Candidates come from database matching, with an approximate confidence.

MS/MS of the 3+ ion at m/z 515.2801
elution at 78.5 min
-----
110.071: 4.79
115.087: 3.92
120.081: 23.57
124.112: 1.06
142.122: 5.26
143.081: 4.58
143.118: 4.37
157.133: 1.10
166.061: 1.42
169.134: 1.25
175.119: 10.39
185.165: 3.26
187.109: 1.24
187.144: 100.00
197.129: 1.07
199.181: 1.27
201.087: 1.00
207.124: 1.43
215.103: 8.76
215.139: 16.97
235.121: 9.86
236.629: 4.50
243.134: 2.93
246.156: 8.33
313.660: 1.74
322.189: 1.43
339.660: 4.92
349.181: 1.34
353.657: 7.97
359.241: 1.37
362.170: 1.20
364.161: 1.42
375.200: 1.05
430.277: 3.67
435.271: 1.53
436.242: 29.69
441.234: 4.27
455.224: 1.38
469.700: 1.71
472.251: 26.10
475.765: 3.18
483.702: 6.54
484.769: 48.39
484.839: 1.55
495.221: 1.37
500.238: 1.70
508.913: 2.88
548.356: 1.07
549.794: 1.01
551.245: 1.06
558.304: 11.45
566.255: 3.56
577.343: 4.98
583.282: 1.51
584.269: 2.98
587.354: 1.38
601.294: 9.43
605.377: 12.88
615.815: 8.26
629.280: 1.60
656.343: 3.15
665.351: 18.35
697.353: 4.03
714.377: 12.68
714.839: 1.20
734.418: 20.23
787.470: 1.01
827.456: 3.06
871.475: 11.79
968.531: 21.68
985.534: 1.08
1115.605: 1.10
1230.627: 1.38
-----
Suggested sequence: TIVDFPHEGILFR
Reliability: near certain, 99%
Calculated mass: 1542.8195 Da
Precursor mass error: -0.6 ppm
Protein: Adenine phosphoribosyltransferase (apt, A1B843)
Species: Paracoccus denitrificans
Neutral mass: 1542.818 Da
Peak annotations: 175.119 = y1, 322.189 = y2, 435.271 = y3, 548.356 = y4, 605.377 = y5, 734.418 = y6, 871.475 = y7, 436.242 = y7^2+, 968.531 = y8, 484.769 = y8^2+, 1115.605 = y9, 558.304 = y9^2+, 1230.627 = y10, 615.815 = y10^2+, 665.351 = y11^2+, 215.139 = b2, 475.765 = y8-18^2+, 549.794 = y9-17^2+, 656.343 = y11-18^2+, 197.129 = b2-18, 187.144 = a2, 187.109 = VD-28 internal, 207.124 = PH-28 internal, 215.103 = VD internal, 235.121 = PH internal, 362.170 = VDF internal, 364.161 = PHE internal, 110.071 = imm(H), 120.081 = imm(F)

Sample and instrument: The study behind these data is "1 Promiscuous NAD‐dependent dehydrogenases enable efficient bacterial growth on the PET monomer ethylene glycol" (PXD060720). Source organism: Paracoccus denitrificans SD1. Recorded for this sample: material: cells. Digest: trypsin. Tandem mass spectra were obtained on Orbitrap Exploris 480 by means of HCD fragmentation.